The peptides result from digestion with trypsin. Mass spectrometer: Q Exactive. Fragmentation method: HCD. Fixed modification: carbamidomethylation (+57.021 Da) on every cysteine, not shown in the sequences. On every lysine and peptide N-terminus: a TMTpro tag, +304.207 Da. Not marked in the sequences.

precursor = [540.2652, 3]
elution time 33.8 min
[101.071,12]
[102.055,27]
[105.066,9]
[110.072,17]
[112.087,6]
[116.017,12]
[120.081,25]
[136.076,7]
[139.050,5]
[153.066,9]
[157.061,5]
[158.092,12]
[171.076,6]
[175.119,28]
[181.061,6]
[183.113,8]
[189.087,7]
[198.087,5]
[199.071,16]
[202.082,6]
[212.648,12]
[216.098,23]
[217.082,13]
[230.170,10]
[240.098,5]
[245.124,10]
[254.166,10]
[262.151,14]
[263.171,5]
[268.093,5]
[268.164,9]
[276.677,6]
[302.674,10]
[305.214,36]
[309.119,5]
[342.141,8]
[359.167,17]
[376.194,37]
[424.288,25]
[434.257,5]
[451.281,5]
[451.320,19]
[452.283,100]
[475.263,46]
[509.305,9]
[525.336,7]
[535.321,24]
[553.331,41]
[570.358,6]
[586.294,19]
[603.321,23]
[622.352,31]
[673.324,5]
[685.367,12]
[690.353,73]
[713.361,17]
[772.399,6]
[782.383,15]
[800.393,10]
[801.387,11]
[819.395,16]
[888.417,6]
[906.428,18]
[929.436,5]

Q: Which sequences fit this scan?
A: FTCSESQVNSR
Confidence: 99%

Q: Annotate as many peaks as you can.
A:
101.071 → Imm-Q
102.055 → Imm-E
112.087 → Imm-R-NH3
120.081 → Imm-F
158.092 → y1-NH3+
175.119 → y1+
189.087 → int(SE-CO)
198.087 → int(SQ-H2O)
199.071 → int(SE-H2O)
202.082 → int(NS)
216.098 → int(SQ)
217.082 → int(SE)
245.124 → y2-NH3+
262.151 → y2+
305.214 → cleaved tag
359.167 → y3-NH3+
376.194 → y3+
424.288 → a1+
452.283 → b1+
475.263 → y4+
525.336 → a2+
535.321 → b2-H2O+
553.331 → b2+
586.294 → y5-NH3+
603.321 → y5+
673.324 → y6-NH3+
685.367 → a3+
690.353 → y6+
713.361 → b3+
772.399 → a4+
782.383 → b4-H2O+
800.393 → b4+
801.387 → y7-H2O+
819.395 → y7+
888.417 → y8-H2O+
906.428 → y8+
929.436 → b5+

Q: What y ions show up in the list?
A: y1, y2, y3, y4, y5, y6, y7 and y8.

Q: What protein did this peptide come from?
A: Cation-independent mannose-6-phosphate receptor (IGF2R, P11717), residues 1474 to 1484.

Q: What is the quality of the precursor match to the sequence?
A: The m/z should be 540.2653 in theory, so the error is -0.2 ppm.

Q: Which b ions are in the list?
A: b1, b2, b3, b4 and b5.